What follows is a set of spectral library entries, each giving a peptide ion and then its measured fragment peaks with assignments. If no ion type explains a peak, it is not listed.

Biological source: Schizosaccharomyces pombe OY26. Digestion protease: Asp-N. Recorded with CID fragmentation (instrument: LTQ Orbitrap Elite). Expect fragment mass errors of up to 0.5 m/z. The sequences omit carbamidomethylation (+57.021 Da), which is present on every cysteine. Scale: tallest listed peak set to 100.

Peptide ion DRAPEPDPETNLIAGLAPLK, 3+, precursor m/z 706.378
357.24 12 y3
358.23 3 y3 isotope
428.30 13 y4
541.41 4 y5
555.06 5 b10++
569.33 6 b5
598.46 27 y6
599.46 9 y6 isotope
612.06 8 b11++ or y12-NH3++
659.35 5 b12-H2O++
668.99 100 y13++
716.04 3 b13-H2O++
725.15 30 b13++
760.68 48 b14++
775.34 9 y15++
781.36 11 b7
782.54 28 y8
783.54 12 y8 isotope
789.34 16 b15++
845.72 51 b16++
881.24 75 b17++
895.60 4 y9
1007.50 3 b9
Conf.: 99%

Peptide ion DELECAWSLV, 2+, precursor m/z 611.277
245.09 9 b2
318.13 23 y3
469.17 13 b4-H2O
487.22 19 b4
504.25 36 y4
575.35 73 y5
647.40 14 b5
718.28 36 b6
719.36 9 b6 isotope
735.46 27 y6
904.40 100 b7
905.48 21 b7 isotope
991.32 19 b8
1104.51 21 b9
Conf.: 99%

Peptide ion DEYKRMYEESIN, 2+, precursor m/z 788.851
574.08 29 y5-NH3
622.83 66 b9++
666.49 75 b10++ or y10++
692.34 31 b5
722.81 100 b11++
731.21 22 y11++
823.50 22 b6
986.38 30 b7
1024.38 19 y8-NH3
1115.36 32 b8
1244.41 29 b9
Conf.: 99%